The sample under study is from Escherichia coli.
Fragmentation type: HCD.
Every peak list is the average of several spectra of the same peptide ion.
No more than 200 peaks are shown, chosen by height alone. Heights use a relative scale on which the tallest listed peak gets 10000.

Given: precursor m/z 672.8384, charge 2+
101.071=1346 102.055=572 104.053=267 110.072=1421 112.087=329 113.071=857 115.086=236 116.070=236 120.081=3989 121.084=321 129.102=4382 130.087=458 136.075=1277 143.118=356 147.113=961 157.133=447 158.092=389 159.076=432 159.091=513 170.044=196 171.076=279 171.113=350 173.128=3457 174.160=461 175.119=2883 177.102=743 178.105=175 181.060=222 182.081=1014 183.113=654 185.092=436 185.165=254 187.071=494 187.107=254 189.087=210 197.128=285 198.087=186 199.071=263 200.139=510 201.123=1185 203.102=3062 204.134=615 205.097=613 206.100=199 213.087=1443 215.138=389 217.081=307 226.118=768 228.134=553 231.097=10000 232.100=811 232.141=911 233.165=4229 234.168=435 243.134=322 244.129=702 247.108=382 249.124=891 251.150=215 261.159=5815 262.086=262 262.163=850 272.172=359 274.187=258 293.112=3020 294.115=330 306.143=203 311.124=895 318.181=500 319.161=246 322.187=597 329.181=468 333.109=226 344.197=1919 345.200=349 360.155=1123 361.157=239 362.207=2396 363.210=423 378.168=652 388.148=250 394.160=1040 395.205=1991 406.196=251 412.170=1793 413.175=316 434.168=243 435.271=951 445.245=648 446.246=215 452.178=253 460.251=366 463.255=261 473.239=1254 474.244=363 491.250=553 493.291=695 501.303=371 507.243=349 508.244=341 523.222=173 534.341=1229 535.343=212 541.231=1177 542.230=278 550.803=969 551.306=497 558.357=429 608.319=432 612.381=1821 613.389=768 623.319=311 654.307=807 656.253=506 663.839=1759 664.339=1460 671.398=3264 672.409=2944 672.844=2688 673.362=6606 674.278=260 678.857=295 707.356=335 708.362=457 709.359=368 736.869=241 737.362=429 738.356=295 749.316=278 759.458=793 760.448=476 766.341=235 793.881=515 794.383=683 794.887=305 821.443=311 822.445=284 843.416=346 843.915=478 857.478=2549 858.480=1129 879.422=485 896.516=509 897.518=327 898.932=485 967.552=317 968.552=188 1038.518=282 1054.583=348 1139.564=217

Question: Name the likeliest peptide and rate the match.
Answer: EDDKWHVIFR (99%)

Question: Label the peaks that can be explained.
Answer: 102.055 (a_1); 110.072 (H immonium); 112.087 (R-NH3 immonium); 120.081 (F immonium); 121.084 (F immonium M+1); 158.092 (y_1-NH3); 159.091 (W immonium); 175.119 (y_1); 217.081 (a_2); 322.187 (y_2); 435.271 (y_3); 493.291 (y_7²⁺); 534.341 (y_4); 535.343 (y_4 M+1); 550.803 (y_8²⁺); 551.306 (y_8²⁺ M+1); 608.319 (y_9²⁺); 663.839 (prec-H2O²⁺); 664.339 (prec-H2O²⁺ M+1); 672.844 (prec²⁺); 857.478 (y_6); 858.480 (y_6 M+1)